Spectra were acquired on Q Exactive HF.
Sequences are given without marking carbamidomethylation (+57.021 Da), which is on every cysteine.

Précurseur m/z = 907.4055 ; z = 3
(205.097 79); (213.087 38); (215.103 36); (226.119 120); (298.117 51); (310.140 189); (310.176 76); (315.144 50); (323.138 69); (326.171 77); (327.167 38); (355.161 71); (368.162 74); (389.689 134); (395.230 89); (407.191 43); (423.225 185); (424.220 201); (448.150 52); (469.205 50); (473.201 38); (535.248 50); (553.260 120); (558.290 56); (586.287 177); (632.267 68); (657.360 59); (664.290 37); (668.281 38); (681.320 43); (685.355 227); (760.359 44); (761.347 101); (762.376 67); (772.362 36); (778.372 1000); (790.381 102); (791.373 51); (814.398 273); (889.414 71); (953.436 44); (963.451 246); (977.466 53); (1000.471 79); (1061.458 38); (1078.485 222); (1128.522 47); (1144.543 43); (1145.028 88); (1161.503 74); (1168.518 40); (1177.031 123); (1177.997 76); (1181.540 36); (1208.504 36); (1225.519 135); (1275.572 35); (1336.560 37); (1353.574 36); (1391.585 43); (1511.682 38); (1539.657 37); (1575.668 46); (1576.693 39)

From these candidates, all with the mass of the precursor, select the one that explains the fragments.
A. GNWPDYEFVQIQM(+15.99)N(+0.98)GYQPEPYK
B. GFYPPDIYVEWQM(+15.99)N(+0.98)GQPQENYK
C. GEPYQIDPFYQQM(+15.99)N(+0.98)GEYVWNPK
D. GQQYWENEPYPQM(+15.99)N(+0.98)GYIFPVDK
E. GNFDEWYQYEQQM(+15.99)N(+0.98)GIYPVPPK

B, namely GFYPPDIYVEWQM(+15.99)N(+0.98)GQPQENYK. Looking at matched b and y ions, we get 1 for A, 17 for B, 0 for C, 0 for D and 0 for E.

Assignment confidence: near certain
Labelled peaks:
y6	778.372
y8	963.451
internal-PPDIYV	685.355
y9	1078.485
y3	424.220
internal-PPD	310.140
internal-PPDI	423.225
internal-PPDIY	586.287
y10	1225.519
y6^2	389.689
y19^2	1177.031
internal-QP	226.119
y4	553.260
b7	790.381
y6-17	761.347
y19-64^2	1145.028
b2	205.097
internal-PDI	326.171
y2	310.176
y10-64	1161.503
b3	368.162
internal-PQE	355.161
y7-17	889.414
internal-PQENY	632.267
a7	762.376
internal-QM(+15.99)N(+0.98)G	448.150
b7 13C	791.373
y4-18	535.248
internal-WQ	315.144
internal-PQEN	469.205
y6-18	760.359
b8	953.436
y3-17	407.191
y5	681.320
y19-17^2	1168.518
internal-PD	213.087
y9-17	1061.458
y11-18^2	668.281
internal-YPPD	473.201
y11-17	1336.560
y12	1539.657
y5-17	664.290
b7-18	772.362
y10-17	1208.504
b10	1181.540
y11	1353.574